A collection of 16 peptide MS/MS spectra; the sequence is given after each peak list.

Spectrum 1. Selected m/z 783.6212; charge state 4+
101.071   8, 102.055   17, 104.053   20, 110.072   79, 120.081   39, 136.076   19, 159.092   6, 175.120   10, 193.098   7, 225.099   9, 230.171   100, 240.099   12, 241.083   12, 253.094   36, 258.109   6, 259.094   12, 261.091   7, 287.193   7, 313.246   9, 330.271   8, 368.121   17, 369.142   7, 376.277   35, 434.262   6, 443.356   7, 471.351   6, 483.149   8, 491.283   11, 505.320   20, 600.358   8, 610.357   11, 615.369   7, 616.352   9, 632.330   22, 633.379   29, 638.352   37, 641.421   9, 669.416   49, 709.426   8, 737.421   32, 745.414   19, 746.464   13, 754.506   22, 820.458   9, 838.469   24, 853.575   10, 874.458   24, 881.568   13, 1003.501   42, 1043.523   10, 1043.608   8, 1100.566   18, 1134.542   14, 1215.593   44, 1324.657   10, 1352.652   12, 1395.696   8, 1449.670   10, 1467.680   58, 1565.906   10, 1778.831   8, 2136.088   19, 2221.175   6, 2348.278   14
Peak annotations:
ion	m/z
y1 +K[TMT6plex]	376.277
y2 +E	505.320
y3 +Q	633.379
y4 +I	746.464
b3 +[TMT6plex]-C[Carbamidomethyl]LE	632.330
b4 +L	745.414
b5 +E	874.458
b6 +E	1003.501
b7 +M	1134.542
y3-H2O	615.369
y3-NH3	616.352
immonium Q	101.071
immonium E	102.055
immonium M	104.053
immonium Y	136.076
whole tag	230.171
Proposed peptide: [TMT6plex]-C[Carbamidomethyl]LELEEMMEEQGYEEQQIQEK[TMT6plex]
Confidence: highly likely, 90%

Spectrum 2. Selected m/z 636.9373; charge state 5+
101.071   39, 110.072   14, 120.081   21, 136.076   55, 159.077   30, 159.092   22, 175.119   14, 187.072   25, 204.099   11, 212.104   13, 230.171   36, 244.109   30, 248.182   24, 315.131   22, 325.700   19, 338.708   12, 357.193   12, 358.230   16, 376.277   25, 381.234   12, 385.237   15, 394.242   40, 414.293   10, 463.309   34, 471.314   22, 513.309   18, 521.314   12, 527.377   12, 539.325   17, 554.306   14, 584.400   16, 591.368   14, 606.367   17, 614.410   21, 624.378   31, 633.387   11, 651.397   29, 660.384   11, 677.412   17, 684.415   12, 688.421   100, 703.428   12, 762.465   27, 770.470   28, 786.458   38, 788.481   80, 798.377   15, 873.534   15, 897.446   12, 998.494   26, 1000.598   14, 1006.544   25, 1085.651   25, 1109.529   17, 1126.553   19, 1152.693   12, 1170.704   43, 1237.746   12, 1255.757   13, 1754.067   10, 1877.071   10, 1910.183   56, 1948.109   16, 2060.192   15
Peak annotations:
ion	m/z
y1 +K[TMT6plex]	376.277
y2 +S	463.309
y3 +Q	591.368
y4 +P	688.421
b1 +[TMT6plex]-Q	358.230
b2 +L	471.314
b3 +L	584.400
b5 +SD	786.458
b7 +YG	1006.544
y5-NH3	770.470
immonium Q	101.071
immonium Y	136.076
whole tag	230.171
Proposed peptide: [TMT6plex]-QLLSDYGPPSLGYTQGTGNSQVPQSK[TMT6plex]
Confidence: highly likely, 90%

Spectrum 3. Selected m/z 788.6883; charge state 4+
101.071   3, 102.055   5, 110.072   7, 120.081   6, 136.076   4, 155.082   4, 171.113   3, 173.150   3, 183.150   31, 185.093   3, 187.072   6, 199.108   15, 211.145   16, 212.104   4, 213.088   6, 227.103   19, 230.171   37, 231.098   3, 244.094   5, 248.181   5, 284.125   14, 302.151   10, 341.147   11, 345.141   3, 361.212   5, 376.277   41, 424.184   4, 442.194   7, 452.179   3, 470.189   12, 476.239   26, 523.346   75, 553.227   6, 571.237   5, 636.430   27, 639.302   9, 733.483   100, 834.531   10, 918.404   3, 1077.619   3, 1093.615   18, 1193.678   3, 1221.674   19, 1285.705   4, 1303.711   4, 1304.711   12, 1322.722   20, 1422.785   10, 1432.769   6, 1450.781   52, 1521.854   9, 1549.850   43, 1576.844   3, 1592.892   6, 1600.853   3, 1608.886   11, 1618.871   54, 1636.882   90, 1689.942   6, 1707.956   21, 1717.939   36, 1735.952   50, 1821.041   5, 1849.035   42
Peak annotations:
ion	m/z
y1 +K[TMT6plex]	376.277
y2 +F	523.346
y3 +L	636.430
y4 +P	733.483
y5 +T	834.531
y8 +GGE	1077.619
y10 +PE	1303.711
b1 +[TMT6plex]-M	361.212
b2 +D	476.239
b3 +Y	639.302
b5 +PK[TMT6plex]	1093.615
b6 +Q	1221.674
b7 +T	1322.722
b8 +Q	1450.781
b9 +V	1549.850
b10 +S	1636.882
b11 +V	1735.952
b12 +L	1849.035
y10-H2O	1285.705
b7-H2O	1304.711
b8-H2O	1432.769
b10-H2O	1618.871
b11-H2O	1717.939
a6	1193.678
a8	1422.785
a9	1521.854
a10	1608.886
a11	1707.956
a12	1821.041
int TP-CO	171.113
int LP-CO	183.150
int EG	187.072
int TP	199.108
int LP	211.145
int ET-H2O	213.088
int PE	227.103
int ET	231.098
int EGG	244.094
int PEG	284.125
int PEGG	341.147
int GGET	345.141
int PEGGE	470.189
int PEGGET	571.237
immonium Q	101.071
immonium E	102.055
immonium F	120.081
immonium Y	136.076
whole tag	230.171
Proposed peptide: [TMT6plex]-MDYPK[TMT6plex]QTQVSVLPEGGETPLFK[TMT6plex]
Confidence: almost certain, 99%

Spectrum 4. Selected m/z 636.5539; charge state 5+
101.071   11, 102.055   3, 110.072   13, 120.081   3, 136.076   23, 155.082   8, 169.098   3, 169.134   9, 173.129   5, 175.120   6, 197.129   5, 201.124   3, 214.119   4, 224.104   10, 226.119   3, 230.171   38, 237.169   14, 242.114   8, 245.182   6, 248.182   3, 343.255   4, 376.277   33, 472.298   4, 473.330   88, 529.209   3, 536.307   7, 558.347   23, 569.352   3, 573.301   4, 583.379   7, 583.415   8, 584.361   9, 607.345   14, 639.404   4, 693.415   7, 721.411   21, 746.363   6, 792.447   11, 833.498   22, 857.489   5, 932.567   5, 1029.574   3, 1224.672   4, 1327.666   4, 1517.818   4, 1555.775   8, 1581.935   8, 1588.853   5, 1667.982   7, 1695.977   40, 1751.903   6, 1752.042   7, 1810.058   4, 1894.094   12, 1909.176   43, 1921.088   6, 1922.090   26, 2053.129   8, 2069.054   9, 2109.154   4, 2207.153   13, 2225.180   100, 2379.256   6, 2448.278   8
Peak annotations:
ion	m/z
y1 +K[TMT6plex]	376.277
y2 +P	473.330
y2^2	237.169
b3 +[TMT6plex]-MK[TMT6plex]D	833.498
b4 +V	932.567
b6 +YE	1224.672
b7 +K[TMT6plex]	1581.935
b8 +N	1695.977
b10 +PQ	1921.088
b12 +MG	2109.154
y3-H2O	583.379
y3-NH3	584.361
b13-NH3	2207.153
b16-NH3	2448.278
a8	1667.982
int PGS-H2O	224.104
int PGS	242.114
int PQMGD	529.209
immonium Q	101.071
immonium E	102.055
immonium Y	136.076
whole tag	230.171
Proposed peptide: [TMT6plex]-MK[TMT6plex]DVYEK[TMT6plex]NPQMGDPGSLQPK[TMT6plex]
Confidence: highly likely, 90%

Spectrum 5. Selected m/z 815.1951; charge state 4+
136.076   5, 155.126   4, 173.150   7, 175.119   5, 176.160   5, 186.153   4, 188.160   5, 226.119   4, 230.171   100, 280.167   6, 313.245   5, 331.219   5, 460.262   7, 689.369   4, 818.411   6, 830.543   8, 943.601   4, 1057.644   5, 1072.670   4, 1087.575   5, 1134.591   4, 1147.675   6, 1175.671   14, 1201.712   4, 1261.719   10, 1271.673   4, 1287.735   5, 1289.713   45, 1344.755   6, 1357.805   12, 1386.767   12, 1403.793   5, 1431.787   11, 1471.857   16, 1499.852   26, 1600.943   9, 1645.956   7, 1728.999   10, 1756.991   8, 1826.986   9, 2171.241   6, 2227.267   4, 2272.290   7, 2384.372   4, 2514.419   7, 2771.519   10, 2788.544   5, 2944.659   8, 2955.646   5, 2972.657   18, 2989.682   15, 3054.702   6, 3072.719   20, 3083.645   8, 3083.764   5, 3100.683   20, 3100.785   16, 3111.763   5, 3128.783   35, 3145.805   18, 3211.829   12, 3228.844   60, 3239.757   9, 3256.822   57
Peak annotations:
ion	m/z
y1 +R	175.119
y5	830.543
y7 +LE	1072.670
y8 +E	1201.712
y10 +GV	1357.805
y14	1826.986
b4	943.601
b5 +N	1057.644
b7 +TE	1287.735
b8 +G	1344.755
b9 +S	1431.787
b22	3083.645
a9	1403.793
whole tag	230.171
Proposed peptide: [TMT6plex]-IK[TMT6plex]NENTEGSPQEDGVELEGLK[TMT6plex]QR
Confidence: highly likely, 90%

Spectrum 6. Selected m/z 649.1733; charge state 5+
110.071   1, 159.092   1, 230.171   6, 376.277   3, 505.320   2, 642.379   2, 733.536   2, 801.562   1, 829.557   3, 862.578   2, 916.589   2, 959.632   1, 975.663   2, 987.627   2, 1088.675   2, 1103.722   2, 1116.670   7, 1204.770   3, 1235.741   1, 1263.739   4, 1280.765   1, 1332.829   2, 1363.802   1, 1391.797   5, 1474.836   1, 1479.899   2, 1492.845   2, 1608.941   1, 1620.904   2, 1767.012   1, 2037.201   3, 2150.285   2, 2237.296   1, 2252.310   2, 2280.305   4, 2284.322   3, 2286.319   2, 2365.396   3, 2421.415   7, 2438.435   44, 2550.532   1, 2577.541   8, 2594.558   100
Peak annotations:
ion	m/z
y1 +K[TMT6plex]	376.277
y2 +E	505.320
y3 +H	642.379
b12	2037.201
b13 +L	2150.285
immonium H	110.071
immonium W	159.092
whole tag	230.171
Proposed peptide: [TMT6plex]-SDIPEK[TMT6plex]PK[TMT6plex]TPQQLWYTHEK[TMT6plex]
Confidence: highly likely, 90%

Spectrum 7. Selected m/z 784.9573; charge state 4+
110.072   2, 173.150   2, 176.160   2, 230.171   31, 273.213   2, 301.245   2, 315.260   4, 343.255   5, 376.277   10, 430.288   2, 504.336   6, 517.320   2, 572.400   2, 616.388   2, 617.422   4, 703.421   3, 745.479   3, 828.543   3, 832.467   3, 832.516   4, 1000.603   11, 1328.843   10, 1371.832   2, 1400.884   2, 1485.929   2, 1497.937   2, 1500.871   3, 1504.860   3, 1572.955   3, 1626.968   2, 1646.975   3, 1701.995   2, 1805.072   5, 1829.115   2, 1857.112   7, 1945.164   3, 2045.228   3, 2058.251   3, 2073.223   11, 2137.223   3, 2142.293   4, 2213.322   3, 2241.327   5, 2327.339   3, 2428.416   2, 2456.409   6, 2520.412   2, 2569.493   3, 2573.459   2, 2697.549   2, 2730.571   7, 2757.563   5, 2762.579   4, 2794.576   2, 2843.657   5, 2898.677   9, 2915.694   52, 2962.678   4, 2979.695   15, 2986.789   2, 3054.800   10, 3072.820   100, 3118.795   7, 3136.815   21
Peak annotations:
ion	m/z
y1 +K[TMT6plex]	376.277
y2 +Q	504.336
y3 +L	617.422
y4 +Q	745.479
y5 +S	832.516
y7 +PA	1000.603
y9 +K[TMT6plex]Q	1485.929
y10 +S	1572.955
y11 +E	1701.995
y19	2794.576
b1 +[TMT6plex]-I	343.255
b2 +S	430.288
b3 +S	517.320
b4 +V	616.388
b5 +S	703.421
b6 +E	832.467
b13	2137.223
b17	2520.412
y13-CH4SO	2142.293
y19-CH4SO	2730.571
b9-CH4SO	1371.832
b10-CH4SO	1500.871
b12-CH4SO	1945.164
b13-CH4SO	2073.223
b15-CH4SO	2241.327
b17-CH4SO	2456.409
b18-CH4SO	2569.493
b19-CH4SO	2697.549
a1	315.260
parent	3136.815
whole tag	230.171
Proposed peptide: [TMT6plex]-ISSVSEVM[Oxidation]K[TMT6plex]ESK[TMT6plex]QPASQLQK[TMT6plex]
Confidence: almost certain, 99%

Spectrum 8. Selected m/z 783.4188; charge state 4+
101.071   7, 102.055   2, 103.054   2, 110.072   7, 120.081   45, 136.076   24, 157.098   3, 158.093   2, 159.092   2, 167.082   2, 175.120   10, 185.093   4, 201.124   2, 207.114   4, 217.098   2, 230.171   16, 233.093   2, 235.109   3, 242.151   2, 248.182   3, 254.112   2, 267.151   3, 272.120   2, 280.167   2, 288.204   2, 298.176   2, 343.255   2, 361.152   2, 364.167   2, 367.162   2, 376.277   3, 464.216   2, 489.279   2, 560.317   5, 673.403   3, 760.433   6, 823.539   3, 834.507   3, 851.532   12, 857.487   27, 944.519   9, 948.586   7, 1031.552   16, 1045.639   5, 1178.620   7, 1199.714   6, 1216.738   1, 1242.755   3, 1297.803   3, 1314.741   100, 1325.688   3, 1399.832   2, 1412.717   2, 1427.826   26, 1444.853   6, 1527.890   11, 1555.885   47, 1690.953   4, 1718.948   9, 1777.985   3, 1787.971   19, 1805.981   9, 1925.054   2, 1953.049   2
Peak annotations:
ion	m/z
y1 +R	175.120
y2 +I	288.204
y4 +NS	489.279
y5 +A	560.317
y6 +L	673.403
y7 +S	760.433
y8 +P	857.487
y9 +S	944.519
y10 +S	1031.552
y11 +F	1178.620
y12 +F	1325.688
y13 +S	1412.717
b1 +[TMT6plex]-L	343.255
b6	851.532
b7 +P	948.586
b8 +P	1045.639
b10 +PG	1199.714
b11 +D	1314.741
b12 +L	1427.826
b13 +Q	1555.885
b14 +Y	1718.948
b15 +S	1805.981
b16 +F	1953.049
y1-NH3	158.093
b6-NH3	834.507
b15-H2O	1787.971
a6	823.539
a12	1399.832
a13	1527.890
a14	1690.953
a15	1777.985
a16	1925.054
int SP-CO	157.098
int SP-H2O	167.082
int SP	185.093
int SL	201.124
int SF-CO	207.114
int SF-H2O	217.098
int SF	235.109
int LQ	242.151
int PSL-H2O	280.167
int PSL	298.176
int PPGD	367.162
int PPPGD	464.216
immonium Q	101.071
immonium F	120.081
immonium Y	136.076
whole tag	230.171
Proposed peptide: [TMT6plex]-LSRPPAPPPGDLQYSFFSSPSLANSIR
Confidence: almost certain, 99%

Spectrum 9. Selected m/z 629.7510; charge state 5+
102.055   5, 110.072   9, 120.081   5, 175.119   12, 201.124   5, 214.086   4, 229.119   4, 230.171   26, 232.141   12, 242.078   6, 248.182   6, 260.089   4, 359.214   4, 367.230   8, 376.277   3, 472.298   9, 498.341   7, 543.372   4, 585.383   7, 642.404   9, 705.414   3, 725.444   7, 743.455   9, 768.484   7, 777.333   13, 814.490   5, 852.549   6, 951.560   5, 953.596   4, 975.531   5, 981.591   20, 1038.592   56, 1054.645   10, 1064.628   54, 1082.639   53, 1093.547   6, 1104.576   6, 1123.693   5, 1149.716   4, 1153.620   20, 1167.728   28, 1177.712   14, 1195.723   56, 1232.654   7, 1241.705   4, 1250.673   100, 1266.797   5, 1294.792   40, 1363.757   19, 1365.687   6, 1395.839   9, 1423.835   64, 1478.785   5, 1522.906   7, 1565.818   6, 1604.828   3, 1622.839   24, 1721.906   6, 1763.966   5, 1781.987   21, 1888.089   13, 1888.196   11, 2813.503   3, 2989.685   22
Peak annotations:
ion	m/z
y1 +R	175.119
y7	951.560
y8 +S	1038.592
y9 +D	1153.620
y10 +P	1250.673
y11 +L	1363.757
y12 +D	1478.785
y13 +S	1565.818
y14 +G	1622.839
y15 +V	1721.906
b1 +[TMT6plex]-H	367.230
b4 +AGK[TMT6plex]	852.549
b5 +E	981.591
b6 +T	1082.639
b7 +I	1195.723
b8 +V	1294.792
b9 +E	1423.835
b10 +V	1522.906
b13 +GSD	1781.987
y10-H2O	1232.654
y14-H2O	1604.828
b6-H2O	1064.628
b7-H2O	1177.712
b13-H2O	1763.966
a5	953.596
a6	1054.645
a7	1167.728
a8	1266.797
a9	1395.839
int VE-CO	201.124
int VE	229.119
int GSD-H2O	242.078
int GSD	260.089
immonium E	102.055
immonium H	110.072
immonium F	120.081
whole tag	230.171
Proposed peptide: [TMT6plex]-HAGK[TMT6plex]ETIVEVGSDLPDSGK[TMT6plex]GFASR
Confidence: almost certain, 99%

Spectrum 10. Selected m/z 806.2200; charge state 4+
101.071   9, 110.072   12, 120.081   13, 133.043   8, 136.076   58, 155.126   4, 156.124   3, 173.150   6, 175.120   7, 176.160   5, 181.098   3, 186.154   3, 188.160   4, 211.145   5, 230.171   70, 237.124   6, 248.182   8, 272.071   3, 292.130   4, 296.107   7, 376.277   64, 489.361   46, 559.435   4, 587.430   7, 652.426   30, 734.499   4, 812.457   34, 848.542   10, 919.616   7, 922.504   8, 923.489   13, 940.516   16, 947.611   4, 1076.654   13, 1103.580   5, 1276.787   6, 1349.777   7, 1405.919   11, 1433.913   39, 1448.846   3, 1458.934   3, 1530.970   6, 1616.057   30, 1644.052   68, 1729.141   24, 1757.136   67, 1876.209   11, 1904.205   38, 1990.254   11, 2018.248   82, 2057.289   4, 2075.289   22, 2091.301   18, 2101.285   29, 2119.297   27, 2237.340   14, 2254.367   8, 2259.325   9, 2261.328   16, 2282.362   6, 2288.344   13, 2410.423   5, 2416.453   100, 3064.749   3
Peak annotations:
ion	m/z
y1 +K[TMT6plex]	376.277
y2 +L	489.361
y3 +Y	652.426
y4 +C[Carbamidomethyl]	812.457
y5 +Q	940.516
y6 +Y	1103.580
b1 +[TMT6plex]-K[TMT6plex]	587.430
b2 +F	734.499
b3 +N	848.542
b4 +V	947.611
b5 +E	1076.654
b6 +K[TMT6plex]	1433.913
b7 +P	1530.970
b8 +L	1644.052
b9 +I	1757.136
b10 +F	1904.205
b11 +N	2018.248
b12 +T	2119.297
b13 +Y	2282.362
b14 +Q	2410.423
y5-NH3	923.489
b12-H2O	2101.285
a1	559.435
a4	919.616
a6	1405.919
a8	1616.057
a9	1729.141
a10	1876.209
a11	1990.254
a12	2091.301
a13	2254.367
int PL	211.145
int YQ	292.130
immonium Q	101.071
immonium F	120.081
immonium C(cam)	133.043
immonium Y	136.076
whole tag	230.171
Proposed peptide: [TMT6plex]-K[TMT6plex]FNVEK[TMT6plex]PLIFNTYQC[Carbamidomethyl]YLK[TMT6plex]
Confidence: almost certain, 99%

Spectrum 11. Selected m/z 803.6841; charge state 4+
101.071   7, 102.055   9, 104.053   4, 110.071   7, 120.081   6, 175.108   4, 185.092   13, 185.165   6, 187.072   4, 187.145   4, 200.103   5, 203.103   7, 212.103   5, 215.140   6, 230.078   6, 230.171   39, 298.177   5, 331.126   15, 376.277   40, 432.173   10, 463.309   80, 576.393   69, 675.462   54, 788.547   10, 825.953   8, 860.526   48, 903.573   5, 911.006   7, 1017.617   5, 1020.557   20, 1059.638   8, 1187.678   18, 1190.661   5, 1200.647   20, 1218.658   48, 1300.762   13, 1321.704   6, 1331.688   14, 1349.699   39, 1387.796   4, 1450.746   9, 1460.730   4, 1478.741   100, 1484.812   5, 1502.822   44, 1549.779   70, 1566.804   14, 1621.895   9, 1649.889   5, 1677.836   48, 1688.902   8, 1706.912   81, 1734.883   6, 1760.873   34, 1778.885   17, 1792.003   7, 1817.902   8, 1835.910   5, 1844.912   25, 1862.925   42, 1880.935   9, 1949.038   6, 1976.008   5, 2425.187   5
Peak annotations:
ion	m/z
y1 +K[TMT6plex]	376.277
y2 +S	463.309
y3 +I	576.393
y4 +V	675.462
y5 +I	788.547
y6 +D	903.573
y7 +N	1017.617
b4	860.526
b5 +C[Carbamidomethyl]	1020.557
b7 +PT	1218.658
b8 +M	1349.699
b9 +E	1478.741
b10 +A	1549.779
b11 +Q	1677.836
b12 +T	1778.885
b7-H2O	1200.647
b8-H2O	1331.688
b9-H2O	1460.730
b12-H2O	1760.873
b14-NH3	1976.008
a7	1190.661
a8	1321.704
a9	1450.746
int TT-CO	175.108
int TT-H2O	185.092
int AD	187.072
int TL-CO	187.145
int AQ	200.103
int TT	203.103
int TL	215.140
int ND	230.078
int TND	331.126
int TTND	432.173
immonium Q	101.071
immonium E	102.055
immonium M	104.053
whole tag	230.171
Proposed peptide: [TMT6plex]-SK[TMT6plex]ADC[Carbamidomethyl]PTMEAQTTLTTNDIVISK[TMT6plex]
Confidence: almost certain, 99%

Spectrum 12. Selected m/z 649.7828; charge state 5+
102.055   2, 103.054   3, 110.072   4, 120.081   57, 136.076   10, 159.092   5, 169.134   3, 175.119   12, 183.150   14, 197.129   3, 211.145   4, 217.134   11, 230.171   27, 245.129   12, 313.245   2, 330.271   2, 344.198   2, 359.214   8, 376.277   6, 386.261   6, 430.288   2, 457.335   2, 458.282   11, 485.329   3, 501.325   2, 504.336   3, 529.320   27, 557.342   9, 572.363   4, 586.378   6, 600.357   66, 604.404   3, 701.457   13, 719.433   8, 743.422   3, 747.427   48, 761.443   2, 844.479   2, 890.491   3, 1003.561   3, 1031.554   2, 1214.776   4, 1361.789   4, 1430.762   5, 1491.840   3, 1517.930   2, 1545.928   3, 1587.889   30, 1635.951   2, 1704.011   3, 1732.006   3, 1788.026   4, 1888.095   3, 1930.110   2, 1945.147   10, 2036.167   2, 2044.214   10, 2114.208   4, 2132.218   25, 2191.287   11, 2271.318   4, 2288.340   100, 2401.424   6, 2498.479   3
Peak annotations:
ion	m/z
y1 +R	175.119
y5	557.342
y6 +W	743.422
y7 +F	890.491
y9 +NK[TMT6plex]	1361.789
y11 +PE	1587.889
y12 +K[TMT6plex]	1945.147
y13 +V	2044.214
y14 +F	2191.287
y15 +P	2288.340
y16 +L	2401.424
y17 +P	2498.479
b1 +[TMT6plex]-E	359.214
b2 +V	458.282
b3 +A	529.320
b4 +A	600.357
b5 +F	747.427
b6 +P	844.479
y15-NH3	2271.318
a2	430.288
a3	501.325
a4	572.363
a5	719.433
int PL-CO	183.150
int PL	211.145
int FP-CO	217.134
int FP	245.129
int PFV	344.198
int VK[TMT6plex]	457.335
int FVK[TMT6plex]	604.404
int PFVK[TMT6plex]	701.457
int PENK[TMT6plex]FW	1031.554
immonium E	102.055
immonium F	120.081
immonium W	159.092
whole tag	230.171
Proposed peptide: [TMT6plex]-EVAAFPLPFVK[TMT6plex]PENK[TMT6plex]FWPTIAR
Confidence: almost certain, 99%

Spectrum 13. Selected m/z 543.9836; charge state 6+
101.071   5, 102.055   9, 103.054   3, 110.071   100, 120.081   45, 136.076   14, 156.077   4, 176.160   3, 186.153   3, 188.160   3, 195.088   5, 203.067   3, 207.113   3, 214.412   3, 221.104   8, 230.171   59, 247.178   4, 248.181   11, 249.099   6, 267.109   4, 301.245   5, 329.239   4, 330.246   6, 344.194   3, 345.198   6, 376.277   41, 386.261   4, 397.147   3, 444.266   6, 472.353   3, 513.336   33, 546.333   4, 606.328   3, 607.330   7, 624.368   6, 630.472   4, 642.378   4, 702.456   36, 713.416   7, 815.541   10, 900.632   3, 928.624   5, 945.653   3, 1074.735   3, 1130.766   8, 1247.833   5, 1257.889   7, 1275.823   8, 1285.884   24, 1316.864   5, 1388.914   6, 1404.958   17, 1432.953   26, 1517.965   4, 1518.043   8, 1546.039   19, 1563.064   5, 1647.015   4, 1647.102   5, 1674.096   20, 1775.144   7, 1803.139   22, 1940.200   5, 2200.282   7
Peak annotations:
ion	m/z
y1 +K[TMT6plex]	376.277
y2 +H	513.336
y3 +E	642.378
y4 +A	713.416
b2 +[TMT6plex]-K[TMT6plex]D	702.456
b3 +I	815.541
b4 +I	928.624
b5 +K[TMT6plex]	1285.884
b6 +F	1432.953
b7 +L	1546.039
b8 +Q	1674.096
b9 +E	1803.139
b10 +H	1940.200
y3-H2O	624.368
a4	900.632
a5	1257.889
a6	1404.958
a7	1518.043
a9	1775.144
int HG	195.088
int SD	203.067
int EH-H2O	249.099
int EH	267.109
int HGSD	397.147
immonium Q	101.071
immonium E	102.055
immonium H	110.071
immonium F	120.081
whole tag	230.171
Proposed peptide: [TMT6plex]-K[TMT6plex]DIIK[TMT6plex]FLQEHGSDSFLAEHK[TMT6plex]
Confidence: almost certain, 98%

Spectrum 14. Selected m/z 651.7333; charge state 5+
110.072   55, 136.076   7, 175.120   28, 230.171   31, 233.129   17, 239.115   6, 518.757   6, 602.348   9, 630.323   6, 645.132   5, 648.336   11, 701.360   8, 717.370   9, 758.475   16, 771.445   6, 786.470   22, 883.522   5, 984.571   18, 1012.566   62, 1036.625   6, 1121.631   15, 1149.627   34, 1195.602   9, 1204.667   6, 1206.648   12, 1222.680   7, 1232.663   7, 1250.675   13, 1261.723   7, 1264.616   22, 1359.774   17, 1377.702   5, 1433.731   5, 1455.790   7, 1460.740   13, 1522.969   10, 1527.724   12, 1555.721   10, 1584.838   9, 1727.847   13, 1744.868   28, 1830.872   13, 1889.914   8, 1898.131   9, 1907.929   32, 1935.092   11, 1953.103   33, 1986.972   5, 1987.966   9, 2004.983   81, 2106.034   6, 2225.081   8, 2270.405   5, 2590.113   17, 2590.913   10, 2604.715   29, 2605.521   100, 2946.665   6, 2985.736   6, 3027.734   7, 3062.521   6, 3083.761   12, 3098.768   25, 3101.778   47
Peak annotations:
ion	m/z
y1 +R	175.120
y11	1455.790
y12 +E	1584.838
y13 +C[Carbamidomethyl]	1744.868
y14 +Y	1907.929
y15 +P	2004.983
y16 +T	2106.034
b3 +[TMT6plex]-RSE	602.348
b5 +AL	786.470
b6 +P	883.522
b7 +E	1012.566
b8 +H	1149.627
b9 +T	1250.675
y13-NH3	1727.847
y14-H2O	1889.914
y15-H2O	1986.972
y15-NH3	1987.966
y17-H2O	2225.081
b9-H2O	1232.663
b23-H2O	3062.521
a5	758.475
a7	984.571
a8	1121.631
a9	1222.680
parent-NH3^5	648.336
int HT	239.115
immonium H	110.072
immonium Y	136.076
whole tag	230.171
Proposed peptide: [TMT6plex]-RSEALPEHTPYC[Carbamidomethyl]EASNPRPEK[TMT6plex]GDR
Confidence: highly likely, 90%

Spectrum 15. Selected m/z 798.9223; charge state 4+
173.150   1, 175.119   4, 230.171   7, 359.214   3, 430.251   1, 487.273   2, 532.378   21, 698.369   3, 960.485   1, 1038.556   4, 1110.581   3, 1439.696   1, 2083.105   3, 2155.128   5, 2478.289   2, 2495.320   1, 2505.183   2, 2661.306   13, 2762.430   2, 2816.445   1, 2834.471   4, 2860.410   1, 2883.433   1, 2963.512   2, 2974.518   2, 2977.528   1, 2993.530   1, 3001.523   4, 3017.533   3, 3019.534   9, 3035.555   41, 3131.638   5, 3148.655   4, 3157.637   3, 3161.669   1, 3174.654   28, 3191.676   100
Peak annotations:
ion	m/z
y1 +R	175.119
y2 +K[TMT6plex]	532.378
y8	1110.581
y15	2155.128
y18 +PSR	2495.320
y22	2834.471
b1 +[TMT6plex]-E	359.214
b2 +A	430.251
b3 +G	487.273
b5 +PN	698.369
b8 +PSR	1038.556
b15	2083.105
b21	2661.306
y18-NH3	2478.289
y22-H2O	2816.445
b22-NH3	3001.523
whole tag	230.171
Proposed peptide: [TMT6plex]-EAGPNPSRPTSWK[TMT6plex]SEGSMSTDK[TMT6plex]R
Confidence: highly likely, 90%

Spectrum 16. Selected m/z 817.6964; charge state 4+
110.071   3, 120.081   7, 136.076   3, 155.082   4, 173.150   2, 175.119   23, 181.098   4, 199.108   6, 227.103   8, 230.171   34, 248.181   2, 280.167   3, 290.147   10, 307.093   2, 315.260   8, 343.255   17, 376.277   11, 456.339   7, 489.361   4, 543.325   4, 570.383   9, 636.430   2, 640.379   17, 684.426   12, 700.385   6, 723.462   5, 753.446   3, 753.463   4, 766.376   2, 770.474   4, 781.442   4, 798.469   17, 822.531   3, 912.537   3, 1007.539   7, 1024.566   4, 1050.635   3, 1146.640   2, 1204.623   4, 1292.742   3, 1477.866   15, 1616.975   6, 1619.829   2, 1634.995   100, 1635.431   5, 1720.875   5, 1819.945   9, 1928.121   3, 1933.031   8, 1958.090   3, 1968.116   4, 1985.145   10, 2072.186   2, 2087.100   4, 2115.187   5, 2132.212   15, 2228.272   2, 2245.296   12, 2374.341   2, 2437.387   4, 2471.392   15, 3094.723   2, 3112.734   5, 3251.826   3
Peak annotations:
ion	m/z
y1 +R	175.119
y5	543.325
y6 +P	640.379
y7 +I	753.463
y10 +PTV	1050.635
b9	1619.829
b10 +T	1720.875
b11 +V	1819.945
b12 +I	1933.031
b14 +PG	2087.100
y19-H2O	2245.296
whole tag	230.171
Proposed peptide: [TMT6plex]-WNQDTMEQK[TMT6plex]TVIPGMPTVIPPGLTR
Confidence: highly likely, 90%

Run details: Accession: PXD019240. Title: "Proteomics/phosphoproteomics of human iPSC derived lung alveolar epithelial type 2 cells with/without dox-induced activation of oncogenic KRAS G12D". Material from Homo sapiens was analysed. The protease used was trypsin. Instrument | Q Exactive HF-X. Note that fragments of known charge are reported as if singly charged.